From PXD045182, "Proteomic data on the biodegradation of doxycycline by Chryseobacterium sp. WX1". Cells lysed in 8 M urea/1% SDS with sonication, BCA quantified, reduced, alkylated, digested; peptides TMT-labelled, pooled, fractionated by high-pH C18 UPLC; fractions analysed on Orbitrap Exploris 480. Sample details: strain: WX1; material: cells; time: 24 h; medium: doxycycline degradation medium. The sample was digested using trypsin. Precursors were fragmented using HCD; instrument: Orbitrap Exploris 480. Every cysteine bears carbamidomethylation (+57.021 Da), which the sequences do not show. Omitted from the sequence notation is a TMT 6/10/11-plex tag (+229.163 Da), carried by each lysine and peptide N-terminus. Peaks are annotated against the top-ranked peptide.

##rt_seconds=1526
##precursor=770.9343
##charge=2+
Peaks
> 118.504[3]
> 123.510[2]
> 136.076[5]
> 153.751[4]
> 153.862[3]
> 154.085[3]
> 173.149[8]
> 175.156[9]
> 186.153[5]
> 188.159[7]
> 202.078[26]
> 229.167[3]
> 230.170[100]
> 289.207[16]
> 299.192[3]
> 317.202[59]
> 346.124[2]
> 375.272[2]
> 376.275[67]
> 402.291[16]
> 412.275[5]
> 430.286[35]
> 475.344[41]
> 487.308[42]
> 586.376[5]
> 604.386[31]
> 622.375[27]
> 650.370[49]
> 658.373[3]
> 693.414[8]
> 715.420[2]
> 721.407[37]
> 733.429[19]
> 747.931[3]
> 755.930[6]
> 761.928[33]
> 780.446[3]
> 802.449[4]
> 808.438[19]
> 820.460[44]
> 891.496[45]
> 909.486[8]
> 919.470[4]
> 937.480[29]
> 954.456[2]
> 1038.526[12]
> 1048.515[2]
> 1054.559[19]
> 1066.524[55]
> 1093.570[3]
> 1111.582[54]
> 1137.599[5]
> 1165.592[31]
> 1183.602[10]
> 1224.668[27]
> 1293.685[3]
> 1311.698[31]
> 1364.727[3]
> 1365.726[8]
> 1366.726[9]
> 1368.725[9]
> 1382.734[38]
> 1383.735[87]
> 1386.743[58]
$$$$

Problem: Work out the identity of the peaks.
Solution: 376.275 is y1 +K | 475.344 is y2 +V | 604.386 is y3 +E | 733.429 is y4 +E | 820.460 is y5 +S | 891.496 is y6 +A | 1054.559 is y7 +Y | 1111.582 is y8 +G | 1224.668 is y9 +L | 317.202 is b1 +S | 430.286 is b2 +L | 487.308 is b3 +G | 650.370 is b4 +Y | 721.407 is b5 +A | 808.438 is b6 +S | 937.480 is b7 +E | 1066.524 is b8 +E | 1165.592 is b9 +V | 586.376 is y3-18 | 715.420 is y4-18 | 802.449 is y5-18 | 1093.570 is y8-18 | 412.275 is b2-18 | 919.470 is b7-18 | 1048.515 is b8-18 | 289.207 is a1 | 402.291 is a2 | 622.375 is a4 | 693.414 is a5 | 780.446 is a6 | 909.486 is a7 | 1038.526 is a8 | 1137.599 is a9 | 761.928 is prec-18^2 | 346.124 is internal SEE | 136.076 is imm. Y | 230.170 is whole tag

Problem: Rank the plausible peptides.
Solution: SLGYASEEVK
Confidence: 99%
Other possibilities: none

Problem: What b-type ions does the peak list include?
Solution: b1, b2, b3, b4, b5, b6, b7, b8 and b9.

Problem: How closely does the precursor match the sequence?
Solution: Calculated m/z 770.9348 implies an error of -0.6 ppm.